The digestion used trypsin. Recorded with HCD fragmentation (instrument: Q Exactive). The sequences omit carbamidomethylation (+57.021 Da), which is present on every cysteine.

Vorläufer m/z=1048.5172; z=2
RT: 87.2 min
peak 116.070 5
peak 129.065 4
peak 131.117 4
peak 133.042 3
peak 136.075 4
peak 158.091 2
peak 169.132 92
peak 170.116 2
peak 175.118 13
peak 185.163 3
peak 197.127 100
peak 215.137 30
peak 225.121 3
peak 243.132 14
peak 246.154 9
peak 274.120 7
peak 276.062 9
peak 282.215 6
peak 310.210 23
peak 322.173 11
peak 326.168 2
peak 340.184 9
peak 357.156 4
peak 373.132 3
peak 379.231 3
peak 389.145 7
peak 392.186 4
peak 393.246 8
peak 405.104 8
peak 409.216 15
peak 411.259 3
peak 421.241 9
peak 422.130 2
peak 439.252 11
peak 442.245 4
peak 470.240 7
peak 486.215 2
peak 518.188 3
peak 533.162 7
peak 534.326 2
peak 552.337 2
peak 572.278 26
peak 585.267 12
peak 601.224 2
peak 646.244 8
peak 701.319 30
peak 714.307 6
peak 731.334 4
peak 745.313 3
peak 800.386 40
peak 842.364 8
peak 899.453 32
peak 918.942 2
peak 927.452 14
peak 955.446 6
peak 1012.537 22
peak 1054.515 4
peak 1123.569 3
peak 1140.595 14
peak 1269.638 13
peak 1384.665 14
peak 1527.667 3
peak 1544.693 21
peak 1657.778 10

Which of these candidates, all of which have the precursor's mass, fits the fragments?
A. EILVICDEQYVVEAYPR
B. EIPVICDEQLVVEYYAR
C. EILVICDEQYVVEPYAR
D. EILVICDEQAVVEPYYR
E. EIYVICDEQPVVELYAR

Best fit: B

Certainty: very high, 99%
Interpreted peaks: y_1+ 175.118, y_2+ 246.154, y_3+ 409.216, y_4+ 572.278, y_5+ 701.319, y_6+ 800.386, y_7+ 899.453, y_8+ 1012.537, y_9+ 1140.595, y_10+ 1269.638, y_11+ 1384.665, y_12+ 1544.693, y_13+ 1657.778, y_15++ 927.452, b_2+ 243.132, b_3+ 340.184, b_4+ 439.252, b_5+ 552.337, y_1-NH3+ 158.091, y_3-NH3+ 392.186, y_9-NH3+ 1123.569, y_12-NH3+ 1527.667, y_15-NH3++ 918.942, b_2-H2O+ 225.121, b_3-H2O+ 322.173, b_4-H2O+ 421.241, b_5-H2O+ 534.326, a_2+ 215.137, a_4+ 411.259, int. PV-CO 169.132, int. PV 197.127, int. IC 274.120, int. CD 276.062, int. IPV 310.210, int. DEQ 373.132, int. ICD 389.145, int. CDE 405.104, int. PVIC 470.240, int. DEQL 486.215, int. ICDE 518.188, int. CDEQ 533.162, int. PVICD 585.267, int. PVICDE 714.307, immonium C(cam) 133.042, immonium Y 136.075